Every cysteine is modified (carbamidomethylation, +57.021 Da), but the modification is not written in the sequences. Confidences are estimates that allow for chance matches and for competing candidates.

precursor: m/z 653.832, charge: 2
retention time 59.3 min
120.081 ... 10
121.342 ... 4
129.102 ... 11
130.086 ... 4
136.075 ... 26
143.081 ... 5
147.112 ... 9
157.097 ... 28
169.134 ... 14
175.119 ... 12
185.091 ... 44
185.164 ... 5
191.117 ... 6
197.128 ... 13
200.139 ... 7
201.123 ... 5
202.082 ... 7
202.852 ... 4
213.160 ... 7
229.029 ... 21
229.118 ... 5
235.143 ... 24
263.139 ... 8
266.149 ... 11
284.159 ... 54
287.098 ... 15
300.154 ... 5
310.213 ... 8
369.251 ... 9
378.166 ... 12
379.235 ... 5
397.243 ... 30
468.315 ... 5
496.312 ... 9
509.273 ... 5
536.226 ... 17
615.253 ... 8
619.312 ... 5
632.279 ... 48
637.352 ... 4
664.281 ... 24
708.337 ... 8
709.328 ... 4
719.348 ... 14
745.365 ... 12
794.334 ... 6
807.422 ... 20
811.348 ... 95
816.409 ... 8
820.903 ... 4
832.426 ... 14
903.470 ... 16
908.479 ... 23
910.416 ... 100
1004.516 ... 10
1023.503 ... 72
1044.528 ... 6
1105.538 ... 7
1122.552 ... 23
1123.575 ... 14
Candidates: {"SPVLVFQCNSR": 0.99}
Monoisotopic mass: 1305.6500 Da
Explained intensity: 58%
Bond coverage: 7 of 10
Protein: E3 ubiquitin-protein ligase parkin (PRKN, O60260)
Residues whose order the peaks leave open: S1-P2, C8-S10
Fragment matches:
m/z 120.081: imm(F)
m/z 157.097: a2
m/z 169.134: PV-CO internal
m/z 175.119: y1
m/z 185.091: b2
m/z 185.164: VL-CO internal
m/z 197.128: PV internal
m/z 202.082: NS internal
m/z 213.160: VL internal
m/z 266.149: b3-H2O
m/z 284.159: b3
m/z 310.213: PVL internal
m/z 369.251: a4
m/z 379.235: b4-H2O
m/z 397.243: b4
m/z 468.315: a5
m/z 496.312: b5
m/z 536.226: y4
m/z 664.281: y5
m/z 811.348: y6
m/z 910.416: y7
m/z 1023.503: y8
m/z 1105.538: y9-NH3

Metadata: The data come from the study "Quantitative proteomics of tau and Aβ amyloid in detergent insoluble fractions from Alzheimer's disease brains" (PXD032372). Sample origin: Homo sapiens. Protease: trypsin. Instrument used: Orbitrap Eclipse. Fragmentation used: HCD.